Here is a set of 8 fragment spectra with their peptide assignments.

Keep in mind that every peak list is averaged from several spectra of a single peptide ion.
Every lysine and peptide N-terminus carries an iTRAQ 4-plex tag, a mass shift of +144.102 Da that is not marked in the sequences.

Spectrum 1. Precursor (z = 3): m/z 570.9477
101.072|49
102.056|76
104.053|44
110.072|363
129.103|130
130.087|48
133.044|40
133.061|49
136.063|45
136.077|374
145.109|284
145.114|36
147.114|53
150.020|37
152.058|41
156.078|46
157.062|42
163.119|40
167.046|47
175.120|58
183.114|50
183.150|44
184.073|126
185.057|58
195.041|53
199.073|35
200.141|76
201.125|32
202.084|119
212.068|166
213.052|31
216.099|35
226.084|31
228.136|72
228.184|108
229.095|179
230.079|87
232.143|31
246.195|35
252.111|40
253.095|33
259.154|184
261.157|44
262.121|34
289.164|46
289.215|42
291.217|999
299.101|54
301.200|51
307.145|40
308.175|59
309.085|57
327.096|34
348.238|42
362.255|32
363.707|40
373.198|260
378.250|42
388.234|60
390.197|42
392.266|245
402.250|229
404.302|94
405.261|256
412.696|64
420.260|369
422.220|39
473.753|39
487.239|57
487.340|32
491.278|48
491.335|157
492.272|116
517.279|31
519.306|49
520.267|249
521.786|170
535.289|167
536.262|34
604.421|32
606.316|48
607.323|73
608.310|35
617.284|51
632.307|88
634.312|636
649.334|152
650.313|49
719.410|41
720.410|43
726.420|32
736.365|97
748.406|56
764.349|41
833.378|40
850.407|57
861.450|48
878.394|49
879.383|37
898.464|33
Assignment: NNFNINNSNDEK
Posterior probability: 99%
PTMs: only the fixed ones
Calculated mass: 1709.8213 Da
Peak labels: {"immonium E": 102.06, "cleaved tag": 145.11, "b1": 259.15, "y1": 291.22, "b2": 373.20, "y2-H2O": 402.25, "y2": 420.26, "a3": 492.27, "y3-H2O": 517.28, "b3": 520.27, "y3": 535.29, "a4": 606.32, "b4-NH3": 617.28, "y4-NH3": 632.31, "b4": 634.31, "y4": 649.33, "y5": 736.37, "y6-NH3": 833.38, "y6": 850.41}

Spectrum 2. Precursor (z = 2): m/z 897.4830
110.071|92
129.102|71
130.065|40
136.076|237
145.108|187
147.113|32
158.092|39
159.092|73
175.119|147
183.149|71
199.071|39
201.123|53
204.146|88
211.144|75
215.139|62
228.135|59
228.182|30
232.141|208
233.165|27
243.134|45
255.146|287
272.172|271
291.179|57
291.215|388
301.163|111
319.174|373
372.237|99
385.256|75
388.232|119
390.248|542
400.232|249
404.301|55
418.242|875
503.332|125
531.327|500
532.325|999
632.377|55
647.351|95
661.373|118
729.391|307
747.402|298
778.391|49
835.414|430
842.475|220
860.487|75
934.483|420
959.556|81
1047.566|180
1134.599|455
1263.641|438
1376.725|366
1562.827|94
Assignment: SSVLESIVGMDFLPR
Posterior probability: 99%
PTMs: only the fixed ones
Calculated mass: 1792.9515 Da
Peak labels: {"cleaved tag": 145.11, "y1-NH3": 158.09, "y1": 175.12, "int. LP-CO": 183.15, "int. SI": 201.12, "a1": 204.15, "int. LP": 211.14, "int. LE-CO": 215.14, "b1": 232.14, "int. LE": 243.13, "y2-NH3": 255.15, "y2": 272.17, "a2": 291.18, "b2-H2O": 301.16, "b2": 319.17, "y3": 385.26, "a3": 390.25, "b3-H2O": 400.23, "b3": 418.24, "a4": 503.33, "b4": 531.33, "y4": 532.33, "y5": 647.35, "b6-H2O": 729.39, "b6": 747.40, "y6": 778.39, "y7": 835.41, "b7-H2O": 842.48, "b7": 860.49, "y8": 934.48, "b8": 959.56, "y9": 1047.57, "y10": 1134.60, "y11": 1263.64, "y12": 1376.73, "y14": 1562.83}

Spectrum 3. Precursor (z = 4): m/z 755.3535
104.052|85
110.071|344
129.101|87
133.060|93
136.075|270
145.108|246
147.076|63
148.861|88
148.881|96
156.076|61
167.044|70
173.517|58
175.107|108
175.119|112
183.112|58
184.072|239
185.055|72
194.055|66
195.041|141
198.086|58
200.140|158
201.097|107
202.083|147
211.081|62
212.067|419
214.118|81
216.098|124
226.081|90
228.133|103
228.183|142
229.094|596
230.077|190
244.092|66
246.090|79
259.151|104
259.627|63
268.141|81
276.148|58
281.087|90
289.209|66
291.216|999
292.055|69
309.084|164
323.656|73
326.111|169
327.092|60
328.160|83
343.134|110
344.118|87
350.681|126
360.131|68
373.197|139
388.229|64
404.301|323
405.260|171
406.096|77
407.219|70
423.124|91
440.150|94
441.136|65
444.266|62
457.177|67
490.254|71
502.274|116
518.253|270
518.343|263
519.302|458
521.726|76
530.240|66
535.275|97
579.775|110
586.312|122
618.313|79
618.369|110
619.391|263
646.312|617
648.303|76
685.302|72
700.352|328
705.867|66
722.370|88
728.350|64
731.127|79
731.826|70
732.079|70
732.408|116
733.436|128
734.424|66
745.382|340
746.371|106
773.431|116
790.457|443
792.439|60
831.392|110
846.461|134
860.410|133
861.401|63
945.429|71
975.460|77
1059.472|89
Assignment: NNVNNMNSVNNENNVNNENNVNNK
Posterior probability: 99%
PTMs: only the fixed ones
Calculated mass: 3017.3849 Da
Peak labels: {"immonium M": 104.05, "cleaved tag": 145.11, "b1": 259.15, "y1": 291.22, "int. NVN": 328.16, "int. NNM": 360.13, "b2": 373.20, "y2-NH3": 388.23, "y2": 405.26, "a3": 444.27, "y3-NH3": 502.27, "y3": 519.30, "b4": 586.31, "y4": 618.37, "b5": 700.35, "y5": 732.41, "b6": 831.39, "y6": 846.46, "b7": 945.43}

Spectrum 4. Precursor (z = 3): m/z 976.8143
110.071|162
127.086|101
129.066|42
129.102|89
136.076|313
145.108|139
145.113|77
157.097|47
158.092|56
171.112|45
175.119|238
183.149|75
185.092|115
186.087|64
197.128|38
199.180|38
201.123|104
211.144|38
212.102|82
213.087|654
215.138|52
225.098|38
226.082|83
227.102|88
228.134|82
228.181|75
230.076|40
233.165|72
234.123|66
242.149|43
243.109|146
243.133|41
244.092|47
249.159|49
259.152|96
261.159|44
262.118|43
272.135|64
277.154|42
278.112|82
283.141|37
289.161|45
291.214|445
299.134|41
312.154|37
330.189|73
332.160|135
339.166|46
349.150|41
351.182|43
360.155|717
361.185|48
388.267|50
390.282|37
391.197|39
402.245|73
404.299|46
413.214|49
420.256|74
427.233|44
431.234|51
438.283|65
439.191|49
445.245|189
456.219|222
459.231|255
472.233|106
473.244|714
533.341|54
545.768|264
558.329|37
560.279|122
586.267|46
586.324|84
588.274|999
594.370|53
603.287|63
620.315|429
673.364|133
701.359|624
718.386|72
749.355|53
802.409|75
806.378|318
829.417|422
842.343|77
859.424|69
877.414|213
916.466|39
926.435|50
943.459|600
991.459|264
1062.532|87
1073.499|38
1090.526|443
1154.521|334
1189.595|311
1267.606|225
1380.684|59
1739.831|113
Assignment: NAEEIQNFVPDFIIYNAGEFPSNR
Posterior probability: 99%
PTMs: only the fixed ones
Calculated mass: 2927.4212 Da
Peak labels: {"int. AG": 129.07, "immonium Y": 136.08, "cleaved tag": 145.11, "int. PS-CO": 157.10, "y1-NH3": 158.09, "y1": 175.12, "int. PS": 185.09, "int. NA": 186.09, "int. VP": 197.13, "int. PD": 213.09, "int. EI-CO": 215.14, "int. FI-CO": 233.17, "int. NF-CO": 234.12, "int. IQ": 242.15, "int. QN": 243.11, "int. EI": 243.13, "int. IY-CO": 249.16, "b1": 259.15, "int. FI": 261.16, "int. NF": 262.12, "y2-NH3": 272.14, "int. IY": 277.15, "int. YN": 278.11, "y2": 289.16, "int. PSN": 299.13, "int. VPD": 312.15, "b2": 330.19, "int. FPS": 332.16, "int. YNA": 349.15, "int. PDF": 360.16, "int. NFV": 361.19, "int. IYN": 391.20, "a3": 431.23, "y4-NH3": 456.22, "b3": 459.23, "y4": 473.24, "a4": 560.28, "int. PDFII": 586.32, "b4": 588.27, "y5-NH3": 603.29, "y5": 620.32, "a5": 673.36, "b5": 701.36, "y6": 749.36, "y7": 806.38, "b6": 829.42, "y8": 877.41, "b7-NH3": 926.44, "b7": 943.46, "y9": 991.46, "a8": 1062.53, "b8-NH3": 1073.50, "b8": 1090.53, "y10": 1154.52, "b9": 1189.60, "y11": 1267.61, "y12": 1380.68, "y15": 1739.83}

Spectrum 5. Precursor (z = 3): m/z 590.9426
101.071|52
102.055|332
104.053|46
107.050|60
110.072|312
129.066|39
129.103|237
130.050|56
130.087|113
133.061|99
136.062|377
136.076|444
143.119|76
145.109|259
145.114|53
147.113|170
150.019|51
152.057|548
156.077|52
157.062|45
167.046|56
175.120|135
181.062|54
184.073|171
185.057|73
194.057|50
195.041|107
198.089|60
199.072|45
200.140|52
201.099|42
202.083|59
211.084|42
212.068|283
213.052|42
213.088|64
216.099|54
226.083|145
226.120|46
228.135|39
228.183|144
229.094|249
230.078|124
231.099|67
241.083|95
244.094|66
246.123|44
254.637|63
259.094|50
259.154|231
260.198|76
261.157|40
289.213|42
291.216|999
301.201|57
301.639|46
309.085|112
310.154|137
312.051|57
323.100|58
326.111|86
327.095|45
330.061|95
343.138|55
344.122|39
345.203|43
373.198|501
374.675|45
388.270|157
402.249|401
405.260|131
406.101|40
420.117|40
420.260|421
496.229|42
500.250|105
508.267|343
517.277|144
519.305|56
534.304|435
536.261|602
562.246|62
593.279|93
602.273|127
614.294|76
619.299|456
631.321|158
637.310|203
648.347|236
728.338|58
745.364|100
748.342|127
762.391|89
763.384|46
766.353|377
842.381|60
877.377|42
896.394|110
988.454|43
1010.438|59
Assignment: NNYTEENNNNEK
Posterior probability: 99%
PTMs: only the fixed ones
Calculated mass: 1769.8060 Da
Peak labels: {"immonium E": 102.06, "immonium Y": 136.08, "cleaved tag": 145.11, "int. NN-CO": 201.10, "int. TE-H2O": 213.09, "int. EN-CO": 216.10, "int. EN-H2O": 226.08, "int. NN": 229.09, "int. TE": 231.10, "int. EE-H2O": 241.08, "int. EN": 244.09, "int. EE": 259.09, "b1": 259.15, "y1": 291.22, "int. NNN": 343.14, "a2": 345.20, "b2": 373.20, "y2-H2O": 402.25, "y2": 420.26, "a3": 508.27, "y3-NH3": 517.28, "y3": 534.30, "b3": 536.26, "b4-H2O": 619.30, "y4-NH3": 631.32, "b4": 637.31, "y4": 648.35, "y5-NH3": 745.36, "b5-H2O": 748.34, "y5": 762.39, "y5+i": 763.38, "b5": 766.35, "y7-NH3": 988.45}

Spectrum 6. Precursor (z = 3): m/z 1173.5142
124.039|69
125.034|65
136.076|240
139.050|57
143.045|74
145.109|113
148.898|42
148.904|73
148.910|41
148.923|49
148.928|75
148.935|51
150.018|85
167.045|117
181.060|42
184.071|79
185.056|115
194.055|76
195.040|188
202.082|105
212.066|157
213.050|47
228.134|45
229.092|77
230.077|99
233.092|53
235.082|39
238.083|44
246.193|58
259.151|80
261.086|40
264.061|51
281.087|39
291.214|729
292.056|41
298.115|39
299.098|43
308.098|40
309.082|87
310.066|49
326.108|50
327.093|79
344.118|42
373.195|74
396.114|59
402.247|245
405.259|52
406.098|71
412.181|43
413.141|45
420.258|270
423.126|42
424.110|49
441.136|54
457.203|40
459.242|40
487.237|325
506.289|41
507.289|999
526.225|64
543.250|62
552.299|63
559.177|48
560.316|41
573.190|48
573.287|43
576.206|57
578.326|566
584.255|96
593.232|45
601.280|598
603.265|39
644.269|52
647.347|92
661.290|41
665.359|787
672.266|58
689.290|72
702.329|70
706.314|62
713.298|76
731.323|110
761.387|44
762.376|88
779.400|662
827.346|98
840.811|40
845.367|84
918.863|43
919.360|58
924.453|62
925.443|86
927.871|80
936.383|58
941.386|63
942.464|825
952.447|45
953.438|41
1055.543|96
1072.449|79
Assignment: NNNNENNNNDNNDNIYNSNNIYNSASEK
Posterior probability: 90%
PTMs: only the fixed ones
Calculated mass: 3517.5206 Da
Peak labels: {"immonium Y": 136.08, "cleaved tag": 145.11, "int. NS-H2O": 184.07, "int. NS": 202.08, "int. NI": 228.13, "int. NN": 229.09, "int. ND": 230.08, "b1": 259.15, "y1": 291.21, "int. NND": 344.12, "b2": 373.20, "y2-H2O": 402.25, "y2": 420.26, "int. NDNI": 457.20, "a3": 459.24, "b3": 487.24, "y3": 507.29, "y4-H2O": 560.32, "a4": 573.29, "y4": 578.33, "b4-NH3": 584.26, "b4": 601.28, "y5-H2O": 647.35, "y5": 665.36, "b5-NH3": 713.30, "y6-H2O": 761.39, "y6-NH3": 762.38, "y6": 779.40, "b6-NH3": 827.35, "y7-H2O": 924.45, "y7-NH3": 925.44, "b7-NH3": 941.39, "y7": 942.46, "y8": 1055.54, "b8": 1072.45}

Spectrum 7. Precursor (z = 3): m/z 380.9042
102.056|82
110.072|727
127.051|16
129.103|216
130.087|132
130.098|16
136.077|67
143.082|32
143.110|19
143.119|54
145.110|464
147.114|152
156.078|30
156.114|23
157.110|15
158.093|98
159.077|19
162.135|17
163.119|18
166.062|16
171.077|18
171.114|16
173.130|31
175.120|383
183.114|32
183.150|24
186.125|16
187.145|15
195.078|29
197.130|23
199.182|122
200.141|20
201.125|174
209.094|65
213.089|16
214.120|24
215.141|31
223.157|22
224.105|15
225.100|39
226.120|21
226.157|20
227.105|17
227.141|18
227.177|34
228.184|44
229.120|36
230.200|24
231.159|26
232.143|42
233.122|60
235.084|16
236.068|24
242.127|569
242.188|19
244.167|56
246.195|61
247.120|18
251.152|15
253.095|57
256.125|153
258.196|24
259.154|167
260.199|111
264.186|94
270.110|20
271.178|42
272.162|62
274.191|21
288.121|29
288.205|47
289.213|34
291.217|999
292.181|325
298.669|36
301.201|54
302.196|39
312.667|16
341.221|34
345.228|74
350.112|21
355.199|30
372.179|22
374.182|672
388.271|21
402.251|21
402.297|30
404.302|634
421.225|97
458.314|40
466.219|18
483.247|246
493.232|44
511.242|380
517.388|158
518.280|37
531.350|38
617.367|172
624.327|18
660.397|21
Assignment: NDHIILK
Posterior probability: 99%
PTMs: only the fixed ones
Calculated mass: 1139.6906 Da
Peak labels: {"immonium H": 110.07, "cleaved tag": 145.11, "int. II-CO": 199.18, "int. HI-CO": 223.16, "int. DH-CO": 225.10, "int. II": 227.18, "a1": 231.16, "b3-H2O^2": 247.12, "int. HI": 251.15, "int. DH": 253.10, "b3^2": 256.13, "b1": 259.15, "y1-NH3": 274.19, "y1": 291.22, "b4^2": 312.67, "b2": 374.18, "y2": 404.30, "a3": 483.25, "b3-H2O": 493.23, "b3": 511.24, "y3": 517.39, "b4": 624.33}

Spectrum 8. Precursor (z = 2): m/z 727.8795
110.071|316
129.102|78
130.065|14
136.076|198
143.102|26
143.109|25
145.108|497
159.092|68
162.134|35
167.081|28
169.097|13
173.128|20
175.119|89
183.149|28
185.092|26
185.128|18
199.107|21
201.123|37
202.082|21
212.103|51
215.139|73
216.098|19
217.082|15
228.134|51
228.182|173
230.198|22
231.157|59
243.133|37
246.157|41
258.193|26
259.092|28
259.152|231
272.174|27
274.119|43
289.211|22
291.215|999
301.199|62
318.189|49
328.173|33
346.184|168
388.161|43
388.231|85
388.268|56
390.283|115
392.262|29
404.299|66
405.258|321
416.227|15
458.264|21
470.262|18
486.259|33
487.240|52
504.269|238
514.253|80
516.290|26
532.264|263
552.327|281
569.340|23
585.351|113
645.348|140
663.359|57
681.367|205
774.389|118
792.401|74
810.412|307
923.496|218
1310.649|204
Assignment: NSWIEEFNK
Posterior probability: 99%
PTMs: only the fixed ones
Calculated mass: 1453.7445 Da
Peak labels: {"cleaved tag": 145.11, "immonium W": 159.09, "int. IE-CO": 215.14, "a1": 231.16, "int. IE": 243.13, "int. EE": 259.09, "b1": 259.15, "int. SW": 274.12, "y1": 291.22, "a2": 318.19, "b2-H2O": 328.17, "b2": 346.18, "y2-NH3": 388.23, "y2": 405.26, "a3": 504.27, "b3-H2O": 514.25, "b3": 532.26, "y3": 552.33, "b4": 645.35, "y4-H2O": 663.36, "y4": 681.37, "b5": 774.39, "y5-H2O": 792.40, "y5": 810.41, "y6": 923.50}

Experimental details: The sample material stems from Plasmodium falciparum. Fragment ions were generated by HCD.